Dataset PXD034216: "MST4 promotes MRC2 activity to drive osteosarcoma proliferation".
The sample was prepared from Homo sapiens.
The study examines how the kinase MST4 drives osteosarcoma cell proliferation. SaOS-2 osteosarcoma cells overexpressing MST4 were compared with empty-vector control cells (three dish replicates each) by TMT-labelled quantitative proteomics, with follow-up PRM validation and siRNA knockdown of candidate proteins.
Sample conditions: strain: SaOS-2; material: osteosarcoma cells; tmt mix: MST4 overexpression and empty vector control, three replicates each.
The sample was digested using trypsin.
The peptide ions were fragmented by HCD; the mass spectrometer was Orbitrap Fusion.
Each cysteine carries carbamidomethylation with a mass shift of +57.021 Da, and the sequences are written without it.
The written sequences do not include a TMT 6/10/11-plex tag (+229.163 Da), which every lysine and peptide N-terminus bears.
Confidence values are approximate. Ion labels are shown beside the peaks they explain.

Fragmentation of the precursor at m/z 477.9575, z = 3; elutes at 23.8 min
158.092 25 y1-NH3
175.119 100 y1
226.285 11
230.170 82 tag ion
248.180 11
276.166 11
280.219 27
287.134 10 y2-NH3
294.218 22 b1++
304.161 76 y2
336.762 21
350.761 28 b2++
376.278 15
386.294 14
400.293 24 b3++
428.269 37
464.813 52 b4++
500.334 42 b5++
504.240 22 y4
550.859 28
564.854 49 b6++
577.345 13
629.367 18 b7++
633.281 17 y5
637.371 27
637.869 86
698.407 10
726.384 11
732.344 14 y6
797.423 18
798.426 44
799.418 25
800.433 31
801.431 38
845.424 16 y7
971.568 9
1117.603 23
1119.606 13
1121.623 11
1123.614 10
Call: KLVEAEER
Estimated confidence: very high
Mods: only the fixed ones | Intensity explained: 52% | Bond coverage: 7 of 7 | From protein: Isoform 4 of Citron Rho-interacting kinase (CIT, O14578-4) | Measured neutral mass: 1430.851 Da | Order not shown by the fragments: none